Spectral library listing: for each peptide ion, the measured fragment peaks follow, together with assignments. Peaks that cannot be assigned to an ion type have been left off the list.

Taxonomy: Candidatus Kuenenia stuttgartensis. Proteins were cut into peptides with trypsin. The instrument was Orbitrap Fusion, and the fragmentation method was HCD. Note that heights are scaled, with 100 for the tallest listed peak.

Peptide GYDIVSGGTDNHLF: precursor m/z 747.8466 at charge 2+
120.082 -> 4 imm. F
136.077 -> 8 imm. Y
185.166 -> 6 internal IV-CO
193.098 -> 32 a2
201.125 -> 15 internal DI-CO
213.161 -> 3 internal IV
221.093 -> 22 b2
229.120 -> 7 internal DI
251.152 -> 5 internal HL
252.111 -> 3 internal NH
279.099 -> 7 internal YD
308.126 -> 3 a3
328.189 -> 3 internal DIV
336.121 -> 100 b3
365.195 -> 3 internal NHL
367.138 -> 2 internal DNH
416.231 -> 10 y3
421.210 -> 20 a4
449.206 -> 17 b4
513.248 -> 2 y4-NH3
520.280 -> 8 a5
530.276 -> 7 y4
548.275 -> 3 b5
645.303 -> 3 y5
803.373 -> 7 y7
842.384 -> 3 y8-H2O
843.367 -> 3 y8-NH3
860.395 -> 25 y8
929.417 -> 8 y9-H2O
930.400 -> 8 y9-NH3
947.427 -> 67 y9
1028.485 -> 5 y10-H2O
1029.472 -> 4 y10-NH3
1046.496 -> 40 y10
1159.579 -> 5 y11
1274.607 -> 4 y12
Estimated confidence: secure

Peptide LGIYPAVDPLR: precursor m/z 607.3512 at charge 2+
136.076 -> 14 imm. Y
141.103 -> 1 internal PA-CO
143.119 -> 3 a2
169.098 -> 3 internal PA
171.114 -> 3 b2
175.120 -> 4 y1
233.130 -> 1 internal YP-CO
249.161 -> 4 internal IY-CO
256.203 -> 3 a3
261.125 -> 1 internal YP
268.166 -> 1 internal PAV
277.156 -> 2 internal IY
284.198 -> 22 b3
334.178 -> 4 internal GIY
368.231 -> 2 y3-NH3
383.194 -> 4 internal PAVD
384.226 -> 18 y7^2
385.258 -> 40 y3
419.267 -> 7 a4
447.262 -> 1 b4
465.758 -> 6 y8^2
500.285 -> 4 y4
599.354 -> 7 y5
670.392 -> 12 y6
750.419 -> 2 y7-NH3
767.445 -> 100 y7
930.509 -> 20 y8
1043.594 -> 1 y9
1100.615 -> 5 y10
Estimated confidence: secure